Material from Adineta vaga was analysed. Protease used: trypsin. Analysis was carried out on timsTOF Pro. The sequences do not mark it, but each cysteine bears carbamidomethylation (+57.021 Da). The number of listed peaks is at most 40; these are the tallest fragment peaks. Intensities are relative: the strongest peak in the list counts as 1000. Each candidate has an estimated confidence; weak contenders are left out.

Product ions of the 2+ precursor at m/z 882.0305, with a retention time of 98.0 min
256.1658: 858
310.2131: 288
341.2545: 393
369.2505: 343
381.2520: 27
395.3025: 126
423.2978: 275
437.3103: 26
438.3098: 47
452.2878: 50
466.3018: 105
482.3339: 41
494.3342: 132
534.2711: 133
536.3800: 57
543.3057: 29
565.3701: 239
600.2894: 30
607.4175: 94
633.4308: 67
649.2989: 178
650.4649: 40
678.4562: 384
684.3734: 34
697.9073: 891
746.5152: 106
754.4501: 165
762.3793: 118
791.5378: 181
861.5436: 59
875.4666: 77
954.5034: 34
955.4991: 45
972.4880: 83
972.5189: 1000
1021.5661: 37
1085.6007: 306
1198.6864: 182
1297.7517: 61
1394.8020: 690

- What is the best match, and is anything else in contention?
  ALAIPVLLPLIDCLNK
Estimated probability: 0.99

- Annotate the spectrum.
  b3 (256.1658) | internal IPV (310.2131) | a4 (341.2545) | b4 (369.2505) | internal AIPV (381.2520) | internal IPVL (423.2978) | internal LLPL (437.3103) | a5 (438.3098) | b5 (466.3018) | y4 (534.2711) | y9^2 (543.3057) | b6 (565.3701) | internal PVLLPL (633.4308) | y5 (649.2989) | a7 (650.4649) | b7 (678.4562) | y12^2 (697.9073) | y13^2 (754.4501) | y6 (762.3793) | b8 (791.5378) | y7 (875.4666) | y8-H2O (954.5034) | y8-NH3 (955.4991) | y8 (972.5189) | y9 (1085.6007) | y10 (1198.6864) | y11 (1297.7517) | y12 (1394.8020)

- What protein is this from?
  Small-subunit processome Utp12 domain-containing protein (EDS130_LOCUS8732, A0A813Y663, Adineta ricciae), residues 136 to 151; the same sequence is also encoded elsewhere (other genes: 1).

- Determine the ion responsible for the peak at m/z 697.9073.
  The peak at m/z 697.9073 is assigned to y12^2, which represents the last 12 residues (PVLLPLIDCLNK), charge 2+.